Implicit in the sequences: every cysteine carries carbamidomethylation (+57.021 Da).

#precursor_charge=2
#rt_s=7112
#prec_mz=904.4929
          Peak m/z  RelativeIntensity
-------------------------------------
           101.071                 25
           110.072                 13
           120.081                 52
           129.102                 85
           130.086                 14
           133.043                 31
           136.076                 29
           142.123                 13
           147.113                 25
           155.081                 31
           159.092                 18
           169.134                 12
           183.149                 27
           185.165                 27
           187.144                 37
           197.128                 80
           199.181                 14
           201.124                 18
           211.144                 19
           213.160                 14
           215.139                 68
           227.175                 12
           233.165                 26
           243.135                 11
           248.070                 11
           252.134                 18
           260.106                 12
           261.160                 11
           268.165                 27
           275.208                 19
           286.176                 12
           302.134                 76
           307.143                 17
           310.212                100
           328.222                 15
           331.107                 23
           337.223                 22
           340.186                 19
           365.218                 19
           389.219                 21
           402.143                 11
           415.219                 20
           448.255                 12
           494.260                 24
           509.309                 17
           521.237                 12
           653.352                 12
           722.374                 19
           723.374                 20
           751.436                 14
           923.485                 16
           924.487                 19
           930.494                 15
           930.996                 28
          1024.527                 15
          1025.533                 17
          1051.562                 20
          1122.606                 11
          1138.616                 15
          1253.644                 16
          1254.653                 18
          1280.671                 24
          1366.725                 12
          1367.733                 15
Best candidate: SDVLLGTAGLDIYETLK
P(correct): 90%
Modified residues: none
Elemental formula: C81H134N18O28
Monoisotopic mass: 1806.9615 Da
Error: +5.4 ppm
Share of listed intensity explained: 23%
Bonds covered: 7 of 16
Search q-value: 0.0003
Source protein: E3 ubiquitin-protein ligase Itchy (Itch, Q8C863)
Location: 91-107
Measured neutral mass: 1806.971 Da
Peak identities: y1-H2O 129.102, y1-NH3 130.086, Imm-Y 136.076, y1 147.113, b3 302.134, b4 415.219, y5 653.352, b11-H2O 1024.527, b11-H2O isotope 1025.533, y9 1051.562, y10 1122.606, y12 1280.671

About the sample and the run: The study covers Homo sapiens and Mus musculus. Conditions of this sample: strain: Pan02 (pancreatic cancer cell line); material: exosomes from cell culture supernatant; extract: sequential ultracentrifugation, tryptic digest. The protein sample was treated with trypsin for digestion. Fragmentation type: HCD.